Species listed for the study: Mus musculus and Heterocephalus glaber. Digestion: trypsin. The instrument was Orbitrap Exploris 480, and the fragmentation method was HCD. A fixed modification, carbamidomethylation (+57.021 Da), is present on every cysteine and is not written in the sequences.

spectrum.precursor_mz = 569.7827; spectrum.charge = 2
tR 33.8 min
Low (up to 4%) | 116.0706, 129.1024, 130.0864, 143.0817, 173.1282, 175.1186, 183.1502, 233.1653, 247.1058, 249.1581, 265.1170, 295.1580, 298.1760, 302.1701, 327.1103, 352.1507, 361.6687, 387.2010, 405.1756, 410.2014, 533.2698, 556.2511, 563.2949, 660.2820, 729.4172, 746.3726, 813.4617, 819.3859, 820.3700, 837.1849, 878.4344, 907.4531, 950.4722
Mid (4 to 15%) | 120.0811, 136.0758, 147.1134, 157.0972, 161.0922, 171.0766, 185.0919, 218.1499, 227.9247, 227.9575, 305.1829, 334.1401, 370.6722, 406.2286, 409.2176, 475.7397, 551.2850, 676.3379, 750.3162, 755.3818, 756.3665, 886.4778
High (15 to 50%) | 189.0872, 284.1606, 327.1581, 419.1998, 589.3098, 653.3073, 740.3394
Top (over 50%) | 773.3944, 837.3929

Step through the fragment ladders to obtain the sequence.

From precursor m/z 569.7827 and charge 2+, the neutral mass comes to 1137.551 Da.

Start at 19.018 (water plus a proton) and follow the y series from the C-terminus:
y1 175.1186: +156.1008 = R
y3 409.2176: +234.0990 = maybe A + Y, or F + S, or H + P; order not shown
y4 556.2511: +147.0335 = M(+15.99)
y5 653.3073: +97.0562 = P
y6 740.3394: +87.0321 = S
y7 837.3929: +97.0535 = P
y8 950.4722: +113.0793 = L/I
Going from the last y ion to the whole peptide (MH+): 188.09 = maybe S + T; order not shown

b series, N-terminal end first, starting from the mass of a proton (1.007):
b2 189.0872: +188.0799 = maybe G + M, or S + T; order not shown
b3 302.1701: +113.0829 = L/I

Together the steps give [188.0799 Da]LPSPM[Oxidation][234.0990 Da]R, with each open stretch written as its mass. I and L are not distinguished.

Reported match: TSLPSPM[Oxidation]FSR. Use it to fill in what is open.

TS accounts for the 188.0799 gap (calc. 188.080).
FS accounts for the 234.0990 gap (calc. 234.100).
Whole peptide: calculated 1137.549 Da, measured 1137.551.

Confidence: firm
Fragment ions: 120.0811 Imm-F | 157.0972 int(PS-CO) | 161.0922 a2 | 171.0766 b2-H2O | 175.1186 y1 | 185.0919 int(PS) | 189.0872 b2 | 284.1606 b3-H2O | 295.1580 y5-CH4SO++ | 298.1760 int(SLP) | 302.1701 b3 | 327.1581 y5++ | 361.6687 y6-H2O++ | 370.6722 y6++ | 387.2010 y7-CH4SO++ | 409.2176 y3 | 419.1998 y7++ | 475.7397 y8++ | 556.2511 y4 | 589.3098 y5-CH4SO | 653.3073 y5 | 676.3379 y6-CH4SO | 740.3394 y6 | 773.3944 y7-CH4SO | 819.3859 y7-H2O | 820.3700 y7-NH3 | 837.3929 y7 | 886.4778 y8-CH4SO | 950.4722 y8